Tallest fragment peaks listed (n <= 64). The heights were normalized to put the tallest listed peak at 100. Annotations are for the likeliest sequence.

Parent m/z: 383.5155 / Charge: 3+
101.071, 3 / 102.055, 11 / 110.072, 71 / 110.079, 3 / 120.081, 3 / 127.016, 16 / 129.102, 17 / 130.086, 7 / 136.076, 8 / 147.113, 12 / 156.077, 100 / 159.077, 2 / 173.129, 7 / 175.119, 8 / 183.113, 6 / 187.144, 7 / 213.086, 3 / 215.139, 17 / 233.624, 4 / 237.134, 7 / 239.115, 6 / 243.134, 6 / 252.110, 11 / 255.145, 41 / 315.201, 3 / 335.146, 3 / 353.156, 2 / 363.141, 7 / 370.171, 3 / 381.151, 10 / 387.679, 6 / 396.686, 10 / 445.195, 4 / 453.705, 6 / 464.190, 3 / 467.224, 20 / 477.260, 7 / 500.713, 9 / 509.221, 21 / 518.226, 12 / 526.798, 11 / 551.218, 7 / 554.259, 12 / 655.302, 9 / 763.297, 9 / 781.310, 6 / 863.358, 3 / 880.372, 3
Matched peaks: 156.077 (y(1)); 110.072 (imm. H); 255.145 (y(2)); 509.221 (y(9)-H2O++); 467.224 (y(4)); 215.139 (a(2)); 518.226 (y(9)++); 554.259 (y(5)); 102.055 (imm. E); 252.110 (NH internal); 381.151 (ENH internal); 396.686 (y(7)++); 655.302 (y(6)); 237.134 (y(2)-H2O); 363.141 (ENH-H2O internal); 239.115 (HT internal); 243.134 (b(2)); 387.679 (y(7)-H2O++); 453.705 (y(8)++); 445.195 (y(8)-NH3++); 213.086 (PD internal); 335.146 (NHT-H2O internal); 370.171 (y(3)); 353.156 (NHT internal)
Likeliest peptide: LENHTSPDVH
Match probability: 0.99
Could also be: none
Modifications: none
Calculated mass: 1147.5258 Da
Precursor error: -1.0 ppm
Protein match: Potassium voltage-gated channel subfamily B member 1 (Kcnb1, Q03717)
Position in protein: 832-841
Protein's organism: Mus musculus
Measured neutral mass: 1147.525 Da
Residues the ladder does not order: none

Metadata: The origin of the sample is Mus musculus. Recorded for this sample: material: brain. The sample was digested using trypsin. Acquisition instrument: Q Exactive.